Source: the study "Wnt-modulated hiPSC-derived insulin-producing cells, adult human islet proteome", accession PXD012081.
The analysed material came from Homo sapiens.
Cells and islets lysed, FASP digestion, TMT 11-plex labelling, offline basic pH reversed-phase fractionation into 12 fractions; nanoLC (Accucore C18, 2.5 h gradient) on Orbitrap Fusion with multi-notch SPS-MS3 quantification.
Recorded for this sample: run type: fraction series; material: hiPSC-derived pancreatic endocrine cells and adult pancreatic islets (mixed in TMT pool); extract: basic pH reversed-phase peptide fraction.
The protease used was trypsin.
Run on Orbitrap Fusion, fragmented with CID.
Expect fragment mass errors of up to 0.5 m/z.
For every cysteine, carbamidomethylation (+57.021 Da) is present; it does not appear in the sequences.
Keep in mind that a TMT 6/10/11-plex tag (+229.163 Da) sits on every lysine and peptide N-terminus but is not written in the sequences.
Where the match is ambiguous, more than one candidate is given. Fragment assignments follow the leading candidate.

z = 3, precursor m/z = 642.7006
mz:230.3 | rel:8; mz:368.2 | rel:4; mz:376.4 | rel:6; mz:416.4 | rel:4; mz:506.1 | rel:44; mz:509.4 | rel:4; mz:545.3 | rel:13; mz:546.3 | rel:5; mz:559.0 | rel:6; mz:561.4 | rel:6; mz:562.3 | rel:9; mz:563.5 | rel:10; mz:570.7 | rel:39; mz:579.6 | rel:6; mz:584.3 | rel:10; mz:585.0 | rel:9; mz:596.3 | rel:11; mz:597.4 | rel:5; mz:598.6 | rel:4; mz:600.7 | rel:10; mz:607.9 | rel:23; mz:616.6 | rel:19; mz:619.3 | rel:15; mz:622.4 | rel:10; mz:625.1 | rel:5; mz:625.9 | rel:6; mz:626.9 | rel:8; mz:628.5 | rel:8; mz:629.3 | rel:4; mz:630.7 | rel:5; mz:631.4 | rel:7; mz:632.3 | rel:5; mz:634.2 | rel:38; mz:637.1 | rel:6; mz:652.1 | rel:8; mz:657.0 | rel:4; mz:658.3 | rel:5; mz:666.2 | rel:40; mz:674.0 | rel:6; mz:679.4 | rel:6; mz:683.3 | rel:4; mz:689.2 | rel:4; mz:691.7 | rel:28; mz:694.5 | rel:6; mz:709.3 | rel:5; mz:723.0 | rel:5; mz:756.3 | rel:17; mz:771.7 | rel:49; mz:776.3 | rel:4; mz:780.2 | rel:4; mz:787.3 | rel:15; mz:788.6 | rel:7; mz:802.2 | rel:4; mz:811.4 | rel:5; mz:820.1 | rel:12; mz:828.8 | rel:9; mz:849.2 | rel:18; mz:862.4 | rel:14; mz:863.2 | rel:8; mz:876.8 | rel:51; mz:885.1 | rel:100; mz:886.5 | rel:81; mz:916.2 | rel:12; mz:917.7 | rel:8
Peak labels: y5 (596.3); y7 2+ (506.1); y8 2+ (570.7); y10 2+ (691.7); y11 2+ (756.3); b1 (416.4); b2 (545.3); b3 (658.3); b4 (787.3); b5 (916.2); b7 2+ (666.2); b9 2+ (771.7); b10 2+ (820.1); b11 2+ (876.8); y3-NH3 (368.2); b2 13C (546.3); y5 13C (597.4)
Candidate sequences:
- WELEEGKPNPLR - 0.99
Calculated mass: 1925.0776 Da
Intensity explained: 39%
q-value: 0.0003
Protein's organism: Homo sapiens
Precursor neutral mass: 1925.080 Da
Order not shown by the fragments: G6-K7, P8-N9